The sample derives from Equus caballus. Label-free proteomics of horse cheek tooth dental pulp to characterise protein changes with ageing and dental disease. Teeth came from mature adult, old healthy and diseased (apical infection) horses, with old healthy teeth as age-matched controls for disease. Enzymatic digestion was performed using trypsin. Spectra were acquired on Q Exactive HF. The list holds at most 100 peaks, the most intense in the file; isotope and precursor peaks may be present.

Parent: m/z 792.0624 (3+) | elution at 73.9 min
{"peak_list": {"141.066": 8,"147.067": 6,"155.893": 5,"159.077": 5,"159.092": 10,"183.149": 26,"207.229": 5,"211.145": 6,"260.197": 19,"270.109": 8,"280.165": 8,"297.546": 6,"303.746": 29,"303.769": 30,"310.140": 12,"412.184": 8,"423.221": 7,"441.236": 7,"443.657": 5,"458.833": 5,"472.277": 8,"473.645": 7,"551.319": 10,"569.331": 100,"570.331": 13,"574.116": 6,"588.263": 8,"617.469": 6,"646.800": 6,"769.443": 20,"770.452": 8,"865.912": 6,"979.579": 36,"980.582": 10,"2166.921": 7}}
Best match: GTEAAGTTMWEIM(+15.99)PISLPPDLK
Chance of being right: 50%
Competing matches: GTEAAGTTM(+15.99)WEIMPISLPPDLK [40%]
The site of the modification is ambiguous.
Neutral mass: 2373.165 Da
What each peak is (first sequence): b2-H2O = 141.066, b2 = 159.077, Imm-W = 159.092, internal PI-CO = 183.149, internal PI = 211.145, y2 = 260.197, b3-H2O = 270.109, internal PPD = 310.140, b5-H2O = 412.184, y4 = 472.277, y5-H2O = 551.319, y5 = 569.331, y5 13C = 570.331, b7 = 588.263, y7 = 769.443, y7 13C = 770.452, y9 = 979.579, y9 13C = 980.582